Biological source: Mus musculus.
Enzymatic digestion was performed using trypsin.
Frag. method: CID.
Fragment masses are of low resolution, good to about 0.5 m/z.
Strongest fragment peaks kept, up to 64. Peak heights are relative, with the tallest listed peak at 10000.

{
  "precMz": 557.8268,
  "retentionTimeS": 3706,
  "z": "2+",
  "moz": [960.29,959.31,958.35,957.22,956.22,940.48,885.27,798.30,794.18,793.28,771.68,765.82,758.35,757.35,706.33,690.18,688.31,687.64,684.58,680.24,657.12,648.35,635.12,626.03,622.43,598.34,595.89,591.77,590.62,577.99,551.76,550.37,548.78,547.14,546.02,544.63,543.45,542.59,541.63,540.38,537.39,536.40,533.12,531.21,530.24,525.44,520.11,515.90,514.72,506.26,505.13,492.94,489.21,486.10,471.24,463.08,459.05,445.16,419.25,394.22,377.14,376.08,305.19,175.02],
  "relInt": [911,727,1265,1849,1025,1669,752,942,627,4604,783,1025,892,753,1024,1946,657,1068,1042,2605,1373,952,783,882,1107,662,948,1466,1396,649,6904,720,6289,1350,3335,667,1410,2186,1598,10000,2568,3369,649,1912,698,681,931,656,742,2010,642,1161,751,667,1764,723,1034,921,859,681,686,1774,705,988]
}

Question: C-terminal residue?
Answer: Residue: arginine (R).

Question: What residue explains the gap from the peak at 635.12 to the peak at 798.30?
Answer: The step is 163.18; tyrosine (Y) has residue mass 163.06 and matches it.

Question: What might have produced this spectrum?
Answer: (+229.16)-SYSLLFR
Confidence: 98%

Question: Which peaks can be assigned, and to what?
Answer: y1 175.02; y2-17 305.19; y4-18 530.24; y4-17 531.21; parent-18(2+) 548.78; y5 635.12; b4 680.24; b5 793.28; b5 M+1 794.18; y6 798.30; b6 940.48

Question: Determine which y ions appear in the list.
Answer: y1, y5 and y6.